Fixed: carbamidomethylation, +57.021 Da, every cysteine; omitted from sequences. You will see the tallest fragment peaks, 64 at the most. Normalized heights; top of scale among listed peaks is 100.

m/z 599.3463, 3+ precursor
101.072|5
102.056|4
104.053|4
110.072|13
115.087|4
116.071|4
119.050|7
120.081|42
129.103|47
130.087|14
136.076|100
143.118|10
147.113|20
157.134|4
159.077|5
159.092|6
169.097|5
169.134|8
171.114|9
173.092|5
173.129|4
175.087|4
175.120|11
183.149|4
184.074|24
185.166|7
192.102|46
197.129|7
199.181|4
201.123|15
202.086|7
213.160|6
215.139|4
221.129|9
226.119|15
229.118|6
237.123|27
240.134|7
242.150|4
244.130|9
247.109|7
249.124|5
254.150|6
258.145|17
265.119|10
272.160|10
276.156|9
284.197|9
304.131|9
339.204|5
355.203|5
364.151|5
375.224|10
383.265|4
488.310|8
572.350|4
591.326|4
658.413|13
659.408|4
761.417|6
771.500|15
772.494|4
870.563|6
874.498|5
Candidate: YTGLTFDKVLGILVEK (99%)
Modifications: none
Chemical formula: C85H138N18O24
Calculated monoisotopic mass: 1795.0131 Da
Precursor mass error: +2.2 ppm
Bond coverage: 8 of 15
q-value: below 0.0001
From protein: DNA polymerase V (NCU02497, Q7SG67)
Protein positions: 143-158
Observed mass: 1795.017 Da
Annotated peaks:
101.072|5 "unknown"
102.056|4 "immonium E"
104.053|4 "unknown"
110.072|13 "unknown"
115.087|4 "unknown"
116.071|4 "unknown"
119.050|7 "unknown"
120.081|42 "immonium F"
129.103|47 "y1-H2O"
130.087|14 "y1-NH3"
136.076|100 "immonium Y"
143.118|10 "internal GL-CO"
147.113|20 "y1"
157.134|4 "unknown"
159.077|5 "internal TG"
159.092|6 "unknown"
169.097|5 "unknown"
169.134|8 "unknown"
171.114|9 "internal GL"
173.092|5 "unknown"
173.129|4 "unknown"
175.087|4 "unknown"
175.120|11 "unknown"
183.149|4 "unknown"
184.074|24 "unknown"
185.166|7 "internal VL-CO"
192.102|46 "unknown"
197.129|7 "internal LT-H2O"
199.181|4 "unknown"
201.123|15 "internal VE-CO"
202.086|7 "unknown"
213.160|6 "internal VL"
215.139|4 "internal LT"
221.129|9 "internal TF-CO"
226.119|15 "unknown"
229.118|6 "internal VE"
237.123|27 "a2"
240.134|7 "unknown"
242.150|4 "unknown"
244.130|9 "internal DK"
247.109|7 "b2-H2O"
249.124|5 "internal TF"
254.150|6 "internal TGL-H2O"
258.145|17 "y2-H2O"
265.119|10 "b2"
272.160|10 "internal TGL"
276.156|9 "y2"
284.197|9 "internal LGI"
304.131|9 "b3-H2O"
339.204|5 "unknown"
355.203|5 "unknown"
364.151|5 "internal TFD"
375.224|10 "y3"
383.265|4 "internal VLGI"
488.310|8 "y4"
572.350|4 "unknown"
591.326|4 "unknown"
658.413|13 "y6"
659.408|4 "unknown"
761.417|6 "unknown"
771.500|15 "y7"
772.494|4 "unknown"
870.563|6 "y8"
874.498|5 "unknown"

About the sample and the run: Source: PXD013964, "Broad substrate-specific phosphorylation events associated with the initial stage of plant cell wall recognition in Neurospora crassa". Sample: Neurospora crassa. Sample details: strain: FGSC 2489; genotype: wild type; medium: Vogel's salts, pre-grown on 2% sucrose; treatment: D-galacturonic acid + L-rhamnose; dose: 1 mM each; time: 2 minute. The enzyme used for digestion was trypsin. Tandem mass spectra were obtained on Q Exactive.